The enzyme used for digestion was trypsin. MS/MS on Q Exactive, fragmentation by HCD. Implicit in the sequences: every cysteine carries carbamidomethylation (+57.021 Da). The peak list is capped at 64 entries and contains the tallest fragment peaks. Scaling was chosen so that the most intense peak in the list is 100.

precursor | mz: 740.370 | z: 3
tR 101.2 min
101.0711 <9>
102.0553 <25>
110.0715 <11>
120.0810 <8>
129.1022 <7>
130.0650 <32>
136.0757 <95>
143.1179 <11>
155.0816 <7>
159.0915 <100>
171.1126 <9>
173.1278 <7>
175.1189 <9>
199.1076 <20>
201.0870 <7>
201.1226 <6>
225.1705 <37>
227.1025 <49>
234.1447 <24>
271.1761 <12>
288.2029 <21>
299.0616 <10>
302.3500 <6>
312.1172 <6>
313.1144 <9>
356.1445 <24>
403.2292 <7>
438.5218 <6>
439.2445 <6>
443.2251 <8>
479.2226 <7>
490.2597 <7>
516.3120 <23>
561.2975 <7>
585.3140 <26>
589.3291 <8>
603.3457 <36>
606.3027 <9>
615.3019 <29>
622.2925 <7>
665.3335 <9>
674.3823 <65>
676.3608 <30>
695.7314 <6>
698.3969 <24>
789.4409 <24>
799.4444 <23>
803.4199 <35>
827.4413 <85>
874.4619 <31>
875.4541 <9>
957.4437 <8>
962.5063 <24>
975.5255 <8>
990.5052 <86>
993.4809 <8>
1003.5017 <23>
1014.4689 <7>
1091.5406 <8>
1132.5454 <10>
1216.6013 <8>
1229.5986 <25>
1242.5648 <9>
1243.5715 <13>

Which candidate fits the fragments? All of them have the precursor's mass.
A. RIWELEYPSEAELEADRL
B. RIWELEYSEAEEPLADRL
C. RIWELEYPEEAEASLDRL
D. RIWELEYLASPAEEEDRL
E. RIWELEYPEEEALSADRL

C, RIWELEYPEEAEASLDRL. The b and y ion matches total 9 for A, 8 for B, 16 for C, 8 for D and 14 for E.

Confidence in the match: 99%
Fragment annotation: 288.2029 is y2; 403.2292 is y3; 516.3120 is y4; 603.3457 is y5; 674.3823 is y6; 803.4199 is y7; 874.4619 is y8; 1003.5017 is y9; 1132.5454 is y10; 1229.5986 is y11; 615.3019 is y11²⁺; 585.3140 is b4; 698.3969 is b5; 827.4413 is b6; 990.5052 is b7; 1216.6013 is b9; 271.1761 is y2-NH3; 606.3027 is y11-H2O²⁺; 439.2445 is b3-NH3; 957.4437 is b16-H2O²⁺; 799.4444 is a6; 962.5063 is a7; 173.1278 is internal SL-CO; 199.1076 is internal PE-CO; 201.0870 is internal EA; 201.1226 is internal SL; 227.1025 is internal PE; 356.1445 is internal PEE; 102.0553 is imm E; 136.0757 is imm Y; 159.0915 is imm W